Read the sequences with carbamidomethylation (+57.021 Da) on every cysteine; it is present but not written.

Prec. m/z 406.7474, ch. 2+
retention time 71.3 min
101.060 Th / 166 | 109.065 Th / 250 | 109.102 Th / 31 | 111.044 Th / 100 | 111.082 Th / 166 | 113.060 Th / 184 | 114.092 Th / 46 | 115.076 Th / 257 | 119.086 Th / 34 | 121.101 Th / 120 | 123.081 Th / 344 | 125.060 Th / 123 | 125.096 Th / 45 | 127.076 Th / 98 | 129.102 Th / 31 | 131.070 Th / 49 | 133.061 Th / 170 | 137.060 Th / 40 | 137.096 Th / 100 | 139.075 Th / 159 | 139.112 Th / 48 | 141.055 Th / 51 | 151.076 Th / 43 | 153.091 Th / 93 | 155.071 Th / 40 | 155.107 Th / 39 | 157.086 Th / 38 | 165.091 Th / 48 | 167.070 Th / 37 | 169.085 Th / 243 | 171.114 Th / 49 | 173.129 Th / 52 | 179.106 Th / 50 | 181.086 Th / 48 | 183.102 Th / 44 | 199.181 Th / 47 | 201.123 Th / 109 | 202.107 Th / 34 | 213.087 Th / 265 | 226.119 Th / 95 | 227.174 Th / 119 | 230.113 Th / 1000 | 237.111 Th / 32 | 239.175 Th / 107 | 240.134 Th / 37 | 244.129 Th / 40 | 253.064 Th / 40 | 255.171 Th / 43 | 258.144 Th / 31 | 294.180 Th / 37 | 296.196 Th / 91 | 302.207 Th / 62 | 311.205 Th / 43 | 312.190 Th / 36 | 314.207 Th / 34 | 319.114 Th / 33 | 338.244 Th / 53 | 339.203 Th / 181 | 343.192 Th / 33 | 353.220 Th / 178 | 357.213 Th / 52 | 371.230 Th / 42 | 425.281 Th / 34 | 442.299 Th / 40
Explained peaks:
mz,ion
230.113,y2+
213.087,y2-NH3+
339.203,b4-H2O+
133.061,y1+
226.119,internal GVS-H2O
296.196,internal SLI-H2O
357.213,b4+
171.114,b2+
244.129,internal GVS
314.207,internal SLI
343.192,y3+
Leading candidate: LGVSLIPN 98%
Modified residues: none; Monoisotopic mass: 811.4804 Da; Precursor mass error: -0.1 ppm; Share of listed intensity explained: 31%; Backbone bonds with an ion: 5 of 7; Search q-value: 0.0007; Precursor neutral mass: 811.480 Da

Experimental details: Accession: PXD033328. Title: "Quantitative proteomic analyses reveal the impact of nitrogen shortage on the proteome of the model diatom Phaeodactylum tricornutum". The sample analysed here came from Phaeodactylum tricornutum. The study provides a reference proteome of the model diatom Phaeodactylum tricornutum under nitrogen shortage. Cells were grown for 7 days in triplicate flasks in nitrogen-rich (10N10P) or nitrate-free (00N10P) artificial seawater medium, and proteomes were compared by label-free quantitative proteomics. The peptides come from proteins digested with trypsin. Instrument: Q Exactive HF (fragmentation by HCD).